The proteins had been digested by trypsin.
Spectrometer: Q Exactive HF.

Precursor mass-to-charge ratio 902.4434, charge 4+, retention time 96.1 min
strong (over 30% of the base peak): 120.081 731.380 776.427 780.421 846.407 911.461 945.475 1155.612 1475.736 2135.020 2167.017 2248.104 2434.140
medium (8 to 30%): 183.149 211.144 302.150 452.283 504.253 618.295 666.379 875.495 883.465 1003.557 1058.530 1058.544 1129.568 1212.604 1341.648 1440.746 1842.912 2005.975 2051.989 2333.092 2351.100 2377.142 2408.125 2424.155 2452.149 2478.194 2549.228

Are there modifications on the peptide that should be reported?
Affirmative: a TMTpro tag on the N-terminus.

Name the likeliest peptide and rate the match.
[TMTpro]-FVDGGMFATELEYMRDPSTPLVDLNSNQR [firm, 99%]

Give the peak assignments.
504.253: y4+ | 618.295: y5+ | 731.380: y6+ | 846.407: y7+ | 945.475: y8+ | 1155.612: y10+ | 1440.746: y13+ | 1842.912: y16+ | 2005.975: y17+ | 2135.020: y18+ | 2248.104: y19+ | 2377.142: y20+ | 2478.194: y21+ | 452.283: b1+ | 666.379: b3+ | 780.421: b5+ | 911.461: b6+ | 1058.530: b7+ | 1129.568: b8+ | 2051.989: b15+ | 2167.017: b16+ | 2351.100: b18+ | 2452.149: b19+ | 1212.604: b9-H2O+ | 1341.648: b10-H2O+ | 2333.092: b18-H2O+ | 2434.140: b19-H2O+ | 883.465: a6+ | 2424.155: a19+ | 183.149: internal PL-CO | 211.144: internal PL | 120.081: immonium F

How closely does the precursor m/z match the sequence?
The calculated value is m/z 902.4437, and the resulting error is -0.3 ppm.

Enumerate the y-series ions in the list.
y4, y5, y6, y7, y8, y10, y13, y16, y17, y18, y19, y20 and y21.

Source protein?
Phosphoinositide 3-kinase regulatory subunit 4 (Pik3r4, P0C0R5), residues 202 to 230.